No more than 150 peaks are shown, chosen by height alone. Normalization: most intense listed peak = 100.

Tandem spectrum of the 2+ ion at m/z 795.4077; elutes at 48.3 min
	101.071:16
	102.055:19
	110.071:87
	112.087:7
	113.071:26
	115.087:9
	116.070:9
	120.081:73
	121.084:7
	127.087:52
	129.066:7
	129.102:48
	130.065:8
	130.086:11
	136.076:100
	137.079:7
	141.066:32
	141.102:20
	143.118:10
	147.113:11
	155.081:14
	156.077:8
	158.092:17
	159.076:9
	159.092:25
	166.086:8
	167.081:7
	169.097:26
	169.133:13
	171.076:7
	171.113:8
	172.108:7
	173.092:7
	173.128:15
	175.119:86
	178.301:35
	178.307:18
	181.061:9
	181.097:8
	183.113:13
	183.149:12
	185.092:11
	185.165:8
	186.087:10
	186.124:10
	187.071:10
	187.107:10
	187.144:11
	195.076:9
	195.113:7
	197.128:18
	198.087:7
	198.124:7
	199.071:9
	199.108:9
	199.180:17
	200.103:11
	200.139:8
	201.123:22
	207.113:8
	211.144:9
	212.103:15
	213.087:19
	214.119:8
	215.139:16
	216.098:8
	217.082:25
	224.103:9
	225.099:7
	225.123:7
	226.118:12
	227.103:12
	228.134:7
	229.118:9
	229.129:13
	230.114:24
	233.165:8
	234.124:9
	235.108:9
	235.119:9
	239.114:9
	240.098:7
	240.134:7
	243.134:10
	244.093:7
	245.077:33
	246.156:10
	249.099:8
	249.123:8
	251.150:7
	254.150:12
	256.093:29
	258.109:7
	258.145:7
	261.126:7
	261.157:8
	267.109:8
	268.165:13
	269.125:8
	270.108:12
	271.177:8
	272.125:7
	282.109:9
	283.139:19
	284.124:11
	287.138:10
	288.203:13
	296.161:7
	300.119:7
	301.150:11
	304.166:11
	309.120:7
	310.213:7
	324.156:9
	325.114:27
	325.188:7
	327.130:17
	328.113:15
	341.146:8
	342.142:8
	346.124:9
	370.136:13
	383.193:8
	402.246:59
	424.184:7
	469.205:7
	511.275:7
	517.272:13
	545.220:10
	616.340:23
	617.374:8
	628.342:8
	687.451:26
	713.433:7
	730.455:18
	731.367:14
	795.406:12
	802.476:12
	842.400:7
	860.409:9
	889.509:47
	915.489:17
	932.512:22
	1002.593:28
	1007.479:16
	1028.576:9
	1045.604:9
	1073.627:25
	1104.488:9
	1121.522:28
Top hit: DETQAISDLSAK(carb)IR, probability 80%
Measured neutral mass: 1588.801 Da
Annotated peaks: immonium Q at 101.071 | immonium E at 102.055 | immonium R-17 at 112.087 | y1-17 at 158.092 | y1 at 175.119 | a2 at 217.082 | b2 at 245.077 | y2-17 at 271.177 | y2 at 288.203 | b3-18 at 328.113 | b3 at 346.124 | b5 at 545.220 | y5 at 617.374 | y6-17 at 713.433 | y6 at 730.455 | parent^2 at 795.406 | y8-17 at 915.489 | y8 at 932.512 | y9-17 at 1028.576 | y9 at 1045.604

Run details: This one is from Scylla paramamosain. Digestion protease: trypsin. Acquired on Orbitrap Fusion Lumos with HCD.